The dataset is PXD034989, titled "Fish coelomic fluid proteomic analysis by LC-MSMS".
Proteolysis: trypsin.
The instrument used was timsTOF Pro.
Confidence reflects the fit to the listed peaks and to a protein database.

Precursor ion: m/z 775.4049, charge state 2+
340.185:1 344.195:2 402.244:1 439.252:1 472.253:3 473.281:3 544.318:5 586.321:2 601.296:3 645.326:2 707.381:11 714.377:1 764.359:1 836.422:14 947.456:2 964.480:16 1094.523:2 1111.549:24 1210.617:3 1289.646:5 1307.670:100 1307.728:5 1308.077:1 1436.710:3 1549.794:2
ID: LEPVFQEYAALNR (confidence 0.99)
PTMs: none
Theoretical neutral mass: 1548.7936 Da
Explained intensity: 94%
Bond coverage: 10 of 12
Protein: Apolipoprotein A-I (LOC113077258, A0A6P6N8U2)
Order not shown by the fragments: L11-R13
Ions assigned: 402.244 is y3, 473.281 is y4, 544.318 is y5, 707.381 is y6, 836.422 is y7, 964.480 is y8, 1111.549 is y9, 1210.617 is y10, 1307.670 is y11, 1436.710 is y12, 340.185 is b3, 439.252 is b4, 586.321 is b5, 714.377 is b6, 947.456 is y8-NH3, 1094.523 is y9-NH3, 1549.794 is precursor, 344.195 is PVF internal, 472.253 is PVFQ internal, 601.296 is PVFQE internal, 764.359 is PVFQEY internal